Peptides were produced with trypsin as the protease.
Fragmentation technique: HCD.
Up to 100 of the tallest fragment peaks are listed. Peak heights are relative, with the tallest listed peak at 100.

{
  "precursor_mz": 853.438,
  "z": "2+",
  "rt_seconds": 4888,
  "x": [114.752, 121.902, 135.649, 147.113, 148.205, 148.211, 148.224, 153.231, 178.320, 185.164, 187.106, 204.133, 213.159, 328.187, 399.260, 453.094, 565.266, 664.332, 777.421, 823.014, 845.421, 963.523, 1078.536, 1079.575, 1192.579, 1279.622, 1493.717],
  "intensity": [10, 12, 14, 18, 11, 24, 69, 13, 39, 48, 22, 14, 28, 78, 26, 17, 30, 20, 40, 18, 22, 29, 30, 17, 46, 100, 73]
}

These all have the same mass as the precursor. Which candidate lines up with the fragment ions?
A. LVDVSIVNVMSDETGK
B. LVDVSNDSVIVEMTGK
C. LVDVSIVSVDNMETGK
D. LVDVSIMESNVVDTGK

LVDVSNDSVIVEMTGK (B). Count of matched b and y ions: 7 for A, 12 for B, 8 for C and 7 for D.

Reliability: 99%
Peaks accounted for:
mz,ion
1279.622,y12
328.187,b3
1493.717,y14
185.164,a2
1192.579,y11
777.421,y7
565.266,y5
1078.536,y10
963.523,y9
213.159,b2
399.260,int(SVIV)
187.106,y2-NH3
664.332,y6
147.113,y1
204.133,y2